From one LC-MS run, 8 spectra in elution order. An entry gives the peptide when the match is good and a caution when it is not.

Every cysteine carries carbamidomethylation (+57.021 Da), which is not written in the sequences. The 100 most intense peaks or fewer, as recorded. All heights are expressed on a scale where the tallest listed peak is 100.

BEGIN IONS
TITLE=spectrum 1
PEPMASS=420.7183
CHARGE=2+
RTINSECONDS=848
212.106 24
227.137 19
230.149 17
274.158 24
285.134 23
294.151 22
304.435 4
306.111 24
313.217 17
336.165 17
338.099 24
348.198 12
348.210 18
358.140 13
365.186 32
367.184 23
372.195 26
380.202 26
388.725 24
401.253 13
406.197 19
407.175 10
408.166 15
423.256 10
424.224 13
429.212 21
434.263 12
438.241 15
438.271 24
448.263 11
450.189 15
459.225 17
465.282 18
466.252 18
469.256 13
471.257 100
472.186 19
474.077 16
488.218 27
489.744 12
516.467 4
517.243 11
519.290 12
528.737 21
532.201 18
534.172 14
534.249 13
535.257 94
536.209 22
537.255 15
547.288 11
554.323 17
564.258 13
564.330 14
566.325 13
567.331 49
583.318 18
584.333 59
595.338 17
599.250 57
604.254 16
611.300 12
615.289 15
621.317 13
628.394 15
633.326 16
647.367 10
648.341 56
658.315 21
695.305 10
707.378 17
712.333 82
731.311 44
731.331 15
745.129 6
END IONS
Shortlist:
  KISM(+15.99)AM(+15.99)K | 90%
Matched peaks:
* 230.149 = y2-CH4SO
* 294.151 = y2
* 365.186 = y3
* 459.225 = b4-NH3
* 519.290 = a5
* 547.288 = b5
* 599.250 = y5
* 695.305 = y6-NH3
* 712.333 = y6

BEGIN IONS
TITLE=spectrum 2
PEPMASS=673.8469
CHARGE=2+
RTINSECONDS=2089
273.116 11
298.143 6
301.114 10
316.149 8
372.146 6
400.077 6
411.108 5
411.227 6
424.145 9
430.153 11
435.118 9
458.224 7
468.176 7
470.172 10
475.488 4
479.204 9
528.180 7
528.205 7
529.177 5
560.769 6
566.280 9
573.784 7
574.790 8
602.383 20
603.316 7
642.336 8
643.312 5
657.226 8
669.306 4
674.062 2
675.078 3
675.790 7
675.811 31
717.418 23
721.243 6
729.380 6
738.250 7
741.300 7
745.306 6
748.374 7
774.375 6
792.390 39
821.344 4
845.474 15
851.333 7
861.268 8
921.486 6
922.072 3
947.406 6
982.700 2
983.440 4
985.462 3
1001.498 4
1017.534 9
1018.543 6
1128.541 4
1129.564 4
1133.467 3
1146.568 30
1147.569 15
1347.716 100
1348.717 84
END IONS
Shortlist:
  SIEGDQDQTLIK | 90%
Matched peaks:
* 573.784 = y10 2+
* 602.383 = y5
* 717.418 = y6
* 745.306 = b7
* 845.474 = y7
* 1017.534 = y9
* 1018.543 = y9 isotope
* 1128.541 = y10-H2O
* 1129.564 = y10-NH3
* 1146.568 = y10
* 1147.569 = y10 isotope

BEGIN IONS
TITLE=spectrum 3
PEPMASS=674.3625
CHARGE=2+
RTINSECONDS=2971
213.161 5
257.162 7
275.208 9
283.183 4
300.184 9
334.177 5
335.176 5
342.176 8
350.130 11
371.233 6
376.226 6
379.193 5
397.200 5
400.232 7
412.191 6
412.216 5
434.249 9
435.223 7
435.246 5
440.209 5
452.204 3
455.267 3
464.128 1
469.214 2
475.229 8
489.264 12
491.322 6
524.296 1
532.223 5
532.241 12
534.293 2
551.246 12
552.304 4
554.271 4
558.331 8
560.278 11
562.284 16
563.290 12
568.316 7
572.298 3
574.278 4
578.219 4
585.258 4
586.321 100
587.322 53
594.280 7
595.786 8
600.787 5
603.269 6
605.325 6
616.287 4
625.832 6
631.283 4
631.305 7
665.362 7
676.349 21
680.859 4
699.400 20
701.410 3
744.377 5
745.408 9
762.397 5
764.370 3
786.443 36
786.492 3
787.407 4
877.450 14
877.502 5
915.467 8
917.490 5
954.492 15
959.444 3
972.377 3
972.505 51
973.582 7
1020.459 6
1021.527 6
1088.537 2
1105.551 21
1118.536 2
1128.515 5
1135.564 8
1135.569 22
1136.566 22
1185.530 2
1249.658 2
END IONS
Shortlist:
  VLYGESIPDQVK | 99%
Matched peaks:
* 213.161 = b2
* 334.177 = int. LYG
* 376.226 = b3
* 489.264 = y4
* 534.293 = a5
* 562.284 = b5
* 563.290 = b5 isotope
* 568.316 = y5-H2O
* 586.321 = y5
* 587.322 = y5 isotope
* 631.305 = b6-H2O
* 665.362 = p-H2O 2+
* 699.400 = y6
* 762.397 = b7
* 786.443 = y7
* 915.467 = y8
* 954.492 = y9-H2O
* 972.505 = y9
* 1118.536 = y10-NH3
* 1135.564 = y10

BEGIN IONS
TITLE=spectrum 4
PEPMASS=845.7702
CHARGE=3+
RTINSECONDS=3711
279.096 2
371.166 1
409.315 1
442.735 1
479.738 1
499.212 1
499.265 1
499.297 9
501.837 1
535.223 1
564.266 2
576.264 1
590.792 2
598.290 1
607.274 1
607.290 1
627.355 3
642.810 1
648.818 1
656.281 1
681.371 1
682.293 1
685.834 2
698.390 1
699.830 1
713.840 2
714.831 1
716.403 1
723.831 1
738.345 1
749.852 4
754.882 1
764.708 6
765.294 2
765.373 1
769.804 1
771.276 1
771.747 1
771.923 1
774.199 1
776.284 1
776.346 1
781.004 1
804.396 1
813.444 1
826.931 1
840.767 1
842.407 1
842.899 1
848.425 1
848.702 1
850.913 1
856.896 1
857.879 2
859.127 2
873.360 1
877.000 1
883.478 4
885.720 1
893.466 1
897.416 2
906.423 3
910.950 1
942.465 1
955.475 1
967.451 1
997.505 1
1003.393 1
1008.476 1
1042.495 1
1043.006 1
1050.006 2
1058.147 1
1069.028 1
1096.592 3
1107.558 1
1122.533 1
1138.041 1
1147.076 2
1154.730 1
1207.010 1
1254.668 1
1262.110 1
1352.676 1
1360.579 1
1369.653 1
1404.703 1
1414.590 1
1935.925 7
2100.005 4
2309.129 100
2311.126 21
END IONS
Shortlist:
  LIPIYDSNLHDASVNANAQPNIR | 90%
Matched peaks:
* 279.096 = int. YD
* 371.166 = int. NANA
* 499.265 = y9 2+
* 499.297 = y4
* 576.264 = int. PIYDS
* 627.355 = y5
* 681.371 = y6-NH3
* 698.390 = y6
* 826.931 = b15 2+
* 883.478 = y8
* 910.950 = y17 2+
* 997.505 = y9
* 1050.006 = y19 2+
* 1096.592 = y10
* 1254.668 = y12
* 1352.676 = b12
* 1935.925 = y18
* 2309.129 = y21

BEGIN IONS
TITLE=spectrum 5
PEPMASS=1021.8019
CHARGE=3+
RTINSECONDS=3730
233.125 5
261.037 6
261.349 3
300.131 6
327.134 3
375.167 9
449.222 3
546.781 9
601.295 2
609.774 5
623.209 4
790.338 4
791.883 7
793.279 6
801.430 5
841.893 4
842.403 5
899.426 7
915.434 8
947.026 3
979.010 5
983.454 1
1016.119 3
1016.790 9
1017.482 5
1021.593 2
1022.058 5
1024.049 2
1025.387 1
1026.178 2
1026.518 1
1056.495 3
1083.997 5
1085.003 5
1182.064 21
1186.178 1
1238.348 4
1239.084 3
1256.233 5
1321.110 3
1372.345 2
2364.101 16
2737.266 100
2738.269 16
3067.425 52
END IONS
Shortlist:
  YYPYNPVSDNPATPNYDETEKYGIPR | 60%
Matched peaks:
* 327.134 = b2
* 375.167 = int. PYN
* 546.781 = y9 2+
* 841.893 = y14 2+
* 1016.119 = p-NH3 3+
* 1083.997 = y19 2+
* 1182.064 = y21 2+
* 1239.084 = y22 2+
* 2737.266 = y24
* 2738.269 = y24 isotope

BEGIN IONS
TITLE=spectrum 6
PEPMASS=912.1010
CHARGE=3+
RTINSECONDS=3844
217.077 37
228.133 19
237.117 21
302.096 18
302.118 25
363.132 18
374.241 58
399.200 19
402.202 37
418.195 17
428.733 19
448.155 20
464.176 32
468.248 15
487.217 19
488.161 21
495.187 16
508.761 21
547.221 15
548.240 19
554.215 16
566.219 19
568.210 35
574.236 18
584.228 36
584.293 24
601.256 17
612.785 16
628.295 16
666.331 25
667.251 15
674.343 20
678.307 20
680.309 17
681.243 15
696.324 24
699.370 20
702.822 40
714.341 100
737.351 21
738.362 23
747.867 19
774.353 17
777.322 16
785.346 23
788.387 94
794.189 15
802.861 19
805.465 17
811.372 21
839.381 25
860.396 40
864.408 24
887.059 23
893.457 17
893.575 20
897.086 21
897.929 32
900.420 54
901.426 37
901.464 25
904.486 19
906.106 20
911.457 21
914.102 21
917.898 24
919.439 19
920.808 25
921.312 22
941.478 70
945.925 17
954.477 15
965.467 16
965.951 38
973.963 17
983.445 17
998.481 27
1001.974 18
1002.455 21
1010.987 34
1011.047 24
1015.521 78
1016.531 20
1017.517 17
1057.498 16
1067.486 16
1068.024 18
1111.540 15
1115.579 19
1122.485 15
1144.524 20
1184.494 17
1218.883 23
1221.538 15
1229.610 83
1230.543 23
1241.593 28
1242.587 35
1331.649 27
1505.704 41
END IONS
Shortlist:
  INDSGNINLDANYTDVNLNDGQNIK | 99%
Matched peaks:
* 228.133 = b2
* 374.241 = y3
* 399.200 = int. GNIN
* 464.176 = int. DANY
* 487.217 = b5
* 584.228 = b6-NH3
* 601.256 = b6
* 674.343 = y6
* 696.324 = b7-H2O
* 714.341 = b7
* 738.362 = y13-H2O 2+
* 788.387 = y7
* 811.372 = b8-NH3
* 901.464 = y8
* 906.106 = p-H2O 3+
* 941.478 = b9
* 998.481 = y9-NH3
* 1001.974 = y18-H2O 2+
* 1002.455 = y18-NH3 2+
* 1010.987 = y18 2+
* 1015.521 = y9
* 1016.531 = y9 isotope
* 1144.524 = y21-NH3 2+
* 1229.610 = y11
* 1241.593 = b12
* 1242.587 = b12 isotope
* 1505.704 = b14

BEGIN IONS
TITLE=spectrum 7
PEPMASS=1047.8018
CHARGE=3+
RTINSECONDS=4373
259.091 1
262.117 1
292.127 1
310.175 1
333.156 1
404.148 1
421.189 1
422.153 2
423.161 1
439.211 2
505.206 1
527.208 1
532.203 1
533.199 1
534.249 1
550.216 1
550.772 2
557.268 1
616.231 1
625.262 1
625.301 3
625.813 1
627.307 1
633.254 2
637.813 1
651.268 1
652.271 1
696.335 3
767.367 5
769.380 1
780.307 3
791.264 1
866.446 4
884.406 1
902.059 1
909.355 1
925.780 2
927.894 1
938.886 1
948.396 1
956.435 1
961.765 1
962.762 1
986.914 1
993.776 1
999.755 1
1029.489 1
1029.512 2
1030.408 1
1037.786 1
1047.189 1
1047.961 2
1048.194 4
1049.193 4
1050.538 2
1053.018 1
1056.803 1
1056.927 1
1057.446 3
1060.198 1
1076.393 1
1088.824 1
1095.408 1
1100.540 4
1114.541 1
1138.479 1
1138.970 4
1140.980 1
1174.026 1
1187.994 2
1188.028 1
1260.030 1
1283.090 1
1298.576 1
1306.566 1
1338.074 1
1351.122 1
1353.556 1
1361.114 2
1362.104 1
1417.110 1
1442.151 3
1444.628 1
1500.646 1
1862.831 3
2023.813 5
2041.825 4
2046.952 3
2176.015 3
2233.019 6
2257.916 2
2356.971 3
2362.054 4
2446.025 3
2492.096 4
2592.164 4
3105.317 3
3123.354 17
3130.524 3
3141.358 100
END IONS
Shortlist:
  EEYQTEEGEALRDDDNFAYVAAWEYK | 90%
Matched peaks:
* 259.091 = b2
* 310.175 = y2
* 333.156 = int. NFA
* 404.148 = b3-H2O
* 422.153 = b3
* 439.211 = y3
* 532.203 = b4-H2O
* 550.216 = b4
* 550.772 = y9 2+
* 625.301 = y4
* 633.254 = b5-H2O
* 651.268 = b5
* 696.335 = y5
* 767.367 = y6
* 780.307 = b6
* 866.446 = y7
* 909.355 = b7
* 938.886 = b16-H2O 2+
* 961.765 = y24 3+
* 1029.512 = y8
* 1056.927 = b18 2+
* 1095.408 = b9
* 1100.540 = y9
* 1138.479 = b19 2+
* 1187.994 = b20 2+
* 1442.151 = y24 2+
* 1862.831 = y15
* 2023.813 = b17-H2O
* 2041.825 = b17
* 2046.952 = y17
* 2176.015 = y18
* 2233.019 = y19
* 2257.916 = b19-H2O
* 2356.971 = b20-H2O
* 2362.054 = y20
* 2446.025 = b21
* 2592.164 = y22
* 3141.358 = p

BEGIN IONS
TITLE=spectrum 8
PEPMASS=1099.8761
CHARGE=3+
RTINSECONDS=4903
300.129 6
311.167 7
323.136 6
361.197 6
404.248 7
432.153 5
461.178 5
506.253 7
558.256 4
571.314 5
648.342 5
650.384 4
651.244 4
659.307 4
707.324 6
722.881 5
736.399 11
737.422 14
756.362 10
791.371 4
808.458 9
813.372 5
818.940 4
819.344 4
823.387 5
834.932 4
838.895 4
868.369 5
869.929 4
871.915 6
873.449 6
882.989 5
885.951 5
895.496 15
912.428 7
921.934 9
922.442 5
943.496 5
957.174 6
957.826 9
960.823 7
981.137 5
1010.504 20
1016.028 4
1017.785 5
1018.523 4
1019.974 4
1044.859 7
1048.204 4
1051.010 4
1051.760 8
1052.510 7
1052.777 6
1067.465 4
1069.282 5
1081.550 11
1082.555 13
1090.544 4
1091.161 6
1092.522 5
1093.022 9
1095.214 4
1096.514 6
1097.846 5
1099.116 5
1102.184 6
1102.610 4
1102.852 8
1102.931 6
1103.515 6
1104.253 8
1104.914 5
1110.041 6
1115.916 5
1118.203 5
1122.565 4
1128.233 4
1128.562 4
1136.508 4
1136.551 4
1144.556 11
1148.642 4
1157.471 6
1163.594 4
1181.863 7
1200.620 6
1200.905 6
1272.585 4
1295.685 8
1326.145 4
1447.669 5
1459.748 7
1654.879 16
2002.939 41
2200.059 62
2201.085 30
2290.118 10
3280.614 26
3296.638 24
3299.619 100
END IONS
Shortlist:
  DMNAGSVHTLIM(+15.99)SGVNPVYTLADSASFVSGLK | 85%
Matched peaks:
* 404.248 = y4
* 432.153 = b4
* 648.342 = y13 2+
* 650.384 = y6
* 707.324 = b14-NH3 2+
* 737.422 = y7
* 756.362 = b15-H2O 2+
* 808.458 = y8
* 813.372 = b16-H2O 2+
* 818.940 = y16-H2O 2+
* 895.496 = y9
* 1010.504 = y10
* 1052.510 = b20 2+
* 1081.550 = y11
* 1082.555 = y11 isotope
* 1144.556 = b22 2+
* 1272.585 = b25-NH3 2+
* 1295.685 = y13
* 1447.669 = b28 2+
* 1654.879 = y16
* 2002.939 = b19
* 2200.059 = b21-NH3

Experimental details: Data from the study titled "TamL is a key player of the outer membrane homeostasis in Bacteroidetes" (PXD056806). The sample is from Flavobacterium johnsoniae. Conditions of this sample: medium: CYE medium. Digested with trypsin. Source instrument: timsTOF Pro.